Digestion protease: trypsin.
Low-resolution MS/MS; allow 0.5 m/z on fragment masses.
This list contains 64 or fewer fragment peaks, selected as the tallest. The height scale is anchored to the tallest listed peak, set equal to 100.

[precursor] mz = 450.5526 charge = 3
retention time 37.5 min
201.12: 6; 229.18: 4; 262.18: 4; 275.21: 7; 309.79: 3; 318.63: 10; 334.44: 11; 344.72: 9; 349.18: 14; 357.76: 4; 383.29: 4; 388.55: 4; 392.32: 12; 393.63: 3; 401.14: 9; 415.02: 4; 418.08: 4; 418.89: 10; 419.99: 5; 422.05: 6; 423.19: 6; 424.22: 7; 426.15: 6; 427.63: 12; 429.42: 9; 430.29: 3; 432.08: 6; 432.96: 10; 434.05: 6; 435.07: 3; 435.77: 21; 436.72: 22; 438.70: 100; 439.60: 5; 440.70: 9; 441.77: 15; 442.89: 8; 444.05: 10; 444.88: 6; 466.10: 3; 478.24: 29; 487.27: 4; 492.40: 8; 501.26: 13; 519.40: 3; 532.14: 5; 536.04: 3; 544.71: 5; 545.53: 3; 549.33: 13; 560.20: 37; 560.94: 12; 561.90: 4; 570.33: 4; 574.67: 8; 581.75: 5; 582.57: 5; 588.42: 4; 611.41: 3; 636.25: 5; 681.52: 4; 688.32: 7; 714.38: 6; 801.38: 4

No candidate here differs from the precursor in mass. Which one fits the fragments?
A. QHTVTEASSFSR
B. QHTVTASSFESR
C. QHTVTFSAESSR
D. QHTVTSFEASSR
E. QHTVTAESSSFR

It is C, QHTVTFSAESSR.

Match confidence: 99%
Assignments: 262.18 = y2 | 318.63 = y6++ | 392.32 = y7++ or b7-H2O++ | 401.14 = b7++ | 436.72 = b8++ | 478.24 = y4 | 501.26 = b9++ | 549.33 = y5 | 611.41 = y11++ | 636.25 = y6 | 714.38 = b6 | 801.38 = b7